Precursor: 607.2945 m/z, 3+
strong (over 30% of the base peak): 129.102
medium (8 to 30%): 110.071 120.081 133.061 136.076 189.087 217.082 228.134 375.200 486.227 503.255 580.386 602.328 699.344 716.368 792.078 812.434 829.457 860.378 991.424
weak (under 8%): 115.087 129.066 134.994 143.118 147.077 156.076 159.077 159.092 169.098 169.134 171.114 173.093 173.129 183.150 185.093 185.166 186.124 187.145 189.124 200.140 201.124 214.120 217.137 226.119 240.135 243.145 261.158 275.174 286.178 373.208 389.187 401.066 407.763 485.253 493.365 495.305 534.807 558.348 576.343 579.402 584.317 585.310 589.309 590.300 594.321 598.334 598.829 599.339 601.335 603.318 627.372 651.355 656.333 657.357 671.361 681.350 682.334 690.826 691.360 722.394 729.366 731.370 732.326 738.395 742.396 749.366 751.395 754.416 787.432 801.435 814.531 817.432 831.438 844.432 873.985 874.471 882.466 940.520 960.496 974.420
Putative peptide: MKEVDEQMLNVQNKN
Probability: 99%
Other contenders: n/a
Elemental formula: C74H126N22O27S2 | Precursor mass error: +0.7 ppm | Share of listed intensity explained: 22% | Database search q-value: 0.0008 | Observed mass: 1818.862 Da
Ions assigned: 133.061 is y1 | 261.158 is y2 | 375.200 is y3 | 503.255 is y4 | 602.328 is y5 | 716.368 is y6 | 829.457 is y7 | 960.496 is y8 | 389.187 is b3 | 732.326 is b6 | 860.378 is b7 | 991.424 is b8 | 243.145 is y2-H2O | 486.227 is y4-NH3 | 699.344 is y6-NH3 | 812.434 is y7-NH3

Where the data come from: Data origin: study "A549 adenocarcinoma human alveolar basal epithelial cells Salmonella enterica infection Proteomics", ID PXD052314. Organisms in this study: Escherichia coli and Homo sapiens. The sample: strain: A549; material: cells. A protease was not used on the sample before the peptides were measured. For these measurements the instrument was Orbitrap Exploris 480 and fragmentation was done by HCD.